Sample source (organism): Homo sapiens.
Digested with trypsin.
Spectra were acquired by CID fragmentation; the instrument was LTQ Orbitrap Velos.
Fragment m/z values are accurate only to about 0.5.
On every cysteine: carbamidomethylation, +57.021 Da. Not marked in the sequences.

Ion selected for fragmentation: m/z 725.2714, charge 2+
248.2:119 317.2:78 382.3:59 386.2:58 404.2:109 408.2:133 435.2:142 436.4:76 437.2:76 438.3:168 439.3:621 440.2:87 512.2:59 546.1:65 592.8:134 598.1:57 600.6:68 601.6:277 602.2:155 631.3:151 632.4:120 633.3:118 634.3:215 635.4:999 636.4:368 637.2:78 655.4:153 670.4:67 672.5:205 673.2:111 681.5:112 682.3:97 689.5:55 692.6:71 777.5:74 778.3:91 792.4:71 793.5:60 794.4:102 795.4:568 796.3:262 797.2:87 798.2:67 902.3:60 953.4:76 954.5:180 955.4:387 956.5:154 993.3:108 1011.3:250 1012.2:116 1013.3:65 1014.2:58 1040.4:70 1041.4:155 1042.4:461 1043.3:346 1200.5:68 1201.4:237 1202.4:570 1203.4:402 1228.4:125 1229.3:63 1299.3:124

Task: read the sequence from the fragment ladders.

Neutral precursor mass: 1448.528 Da, from m/z 725.2714 at charge 2+.

Reading the y ions from the C-terminus, with water plus a proton (19.018) as the start:
y? 382.3: +363.3 = residues not identified by this step
y? 439.3: +57.0 = G
y? 635.4: +196.1 = a gap consistent with P + V
y? 795.4: +160.0 = C(+57.02)
y? 955.4: +160.0 = C(+57.02)
y? 1042.4: +87.0 = S
y? 1202.4: +160.0 = C(+57.02)
The whole peptide (MH+) lies 247.1 above the last y ion, matching a gap consistent with C(+57.02) + S

b series, reading in from the N-terminus, initial value a proton (1.007):
b2 248.2: +247.2 = a gap consistent with C(+57.02) + S
b3 408.2: +160.0 = C(+57.02)
b5 655.4: +247.2 = a gap consistent with C(+57.02) + S
b? 1011.3: +355.9 = residues not identified by this step
b? 1228.4: +217.1 = a gap consistent with C(+57.02) + G
b? 1299.3: +70.9 = A
MH+ - H2O - last b ion: 132.2 = residues not identified by this step

Across the two ladders, b 1228.4 to the complement of y 382.3: 160.2 = C(+57.02)

The steps fix <247.2>CSCC<196.1>GCA<132.2>, where a mass stands for residues that they leave open.

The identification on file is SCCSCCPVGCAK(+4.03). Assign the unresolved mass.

247.2 = SC(+57.02) (calculated 247.063)
196.1 = PV (calculated 196.121)
132.2 = K(+4.03) (calculated 132.120)
Its calculated mass is 1448.528 Da, and the precursor gives 1448.528.

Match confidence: firm
Fragment matches:
248.2 b2
382.3 y3
408.2 b3
439.3 y4
440.2 y4 M+1
592.8 y10-H2O^2
635.4 y6
636.4 y6 M+1
655.4 b5
778.3 y7-NH3
795.4 y7
796.3 y7 M+1
955.4 y8
956.5 y8 M+1
993.3 b8-H2O
1011.3 b8
1012.2 b8 M+1
1040.4 a9
1042.4 y9
1043.3 y9 M+1
1202.4 y10
1203.4 y10 M+1
1228.4 b10
1229.3 b10 M+1
1299.3 b11